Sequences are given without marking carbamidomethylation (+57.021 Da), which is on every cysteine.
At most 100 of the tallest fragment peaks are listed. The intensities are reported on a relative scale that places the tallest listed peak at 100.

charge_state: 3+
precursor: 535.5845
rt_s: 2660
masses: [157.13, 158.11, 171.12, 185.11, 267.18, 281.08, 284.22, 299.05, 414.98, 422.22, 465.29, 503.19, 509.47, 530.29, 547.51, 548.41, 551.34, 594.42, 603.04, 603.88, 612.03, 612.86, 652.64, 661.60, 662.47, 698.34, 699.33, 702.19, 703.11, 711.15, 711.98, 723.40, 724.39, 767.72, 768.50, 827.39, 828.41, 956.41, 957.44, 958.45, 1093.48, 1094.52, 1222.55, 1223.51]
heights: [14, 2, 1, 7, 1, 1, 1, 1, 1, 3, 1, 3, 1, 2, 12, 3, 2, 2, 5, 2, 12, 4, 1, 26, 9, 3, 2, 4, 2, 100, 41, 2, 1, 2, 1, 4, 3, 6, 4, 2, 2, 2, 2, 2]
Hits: {"AIVVEHEEFESCR": 0.99}
PTMs: only the fixed ones
Formula: C68H105N19O24S
Mass error: +1.0 ppm
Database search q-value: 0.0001
Source protein: Centriole and centriolar satellite protein OFD1 (OFD1, O75665)
Protein positions: 492-504
Taxon: Homo sapiens
Neutral mass: 1603.732 Da
What each peak is: 711.15 y11^2+; 661.60 y10^2+; 157.13 a2 or y1-18; 547.51 y8^2+; 612.03 y9^2+; 185.11 b2; 956.41 y7; 827.39 y6; 957.44 y7 M+1; 698.34 y5; 422.22 y3; 551.34 y4; 767.72 y12^2+; 1093.48 y8; 1222.55 y9; 284.22 b3

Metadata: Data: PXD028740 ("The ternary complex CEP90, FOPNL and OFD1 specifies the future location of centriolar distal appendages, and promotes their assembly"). Derived from Homo sapiens. Recorded for this sample: strain: HEK293 Flp-In T-REx; material: centrosome-nucleus complexes; extract: streptavidin pull-down (BioID). Proteolysis: trypsin. For these measurements the instrument was Orbitrap Fusion and fragmentation was done by CID. Fragment masses are of low resolution, good to about 0.5 m/z.